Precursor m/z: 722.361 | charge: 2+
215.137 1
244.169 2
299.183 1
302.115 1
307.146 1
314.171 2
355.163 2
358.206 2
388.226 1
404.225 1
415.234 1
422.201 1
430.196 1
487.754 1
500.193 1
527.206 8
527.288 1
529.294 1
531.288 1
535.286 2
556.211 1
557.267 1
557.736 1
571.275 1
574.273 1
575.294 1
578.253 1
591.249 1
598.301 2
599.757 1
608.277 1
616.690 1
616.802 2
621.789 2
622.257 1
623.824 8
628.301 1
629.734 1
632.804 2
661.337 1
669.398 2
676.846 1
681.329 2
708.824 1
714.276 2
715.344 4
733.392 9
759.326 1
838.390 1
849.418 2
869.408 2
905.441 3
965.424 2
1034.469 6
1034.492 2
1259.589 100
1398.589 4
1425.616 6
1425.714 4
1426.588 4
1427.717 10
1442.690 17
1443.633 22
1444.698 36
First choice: ALPQEGDPTLM(+15.99)QK 0.95
Modified residues: oxidation on M11; Formula: C61H102N16O22S; Share of listed intensity explained: 43%; Backbone bonds with an ion: 6 of 12; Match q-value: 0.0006; Neutral mass: 1442.707 Da; Residues the ladder does not order: A1-L2, P3-Q4, G6-D7, P8-T9, M11-K13
Peak identities: {"internal PQE": 355.163, "y3-CH4SO": 358.206, "y3": 422.201, "internal PQEGD": 527.206, "y4": 535.286, "y11-NH3(2+)": 621.789, "y6": 733.392, "y8": 905.441, "y9": 1034.492, "y11": 1259.589}

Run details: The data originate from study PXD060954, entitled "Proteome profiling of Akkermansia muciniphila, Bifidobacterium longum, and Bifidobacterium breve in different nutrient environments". Origin (species): Akkermansia muciniphila ATCC BAA-835. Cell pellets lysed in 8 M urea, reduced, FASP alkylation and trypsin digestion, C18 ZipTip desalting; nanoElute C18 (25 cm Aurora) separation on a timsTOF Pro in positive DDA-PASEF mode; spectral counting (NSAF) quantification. Sample conditions: strain: ATCC BAA-835; treatment: monoculture; medium: BHI base medium; material: cell pellet; time: 24 h. Proteins were cut into peptides with trypsin. For these measurements the instrument was timsTOF Pro.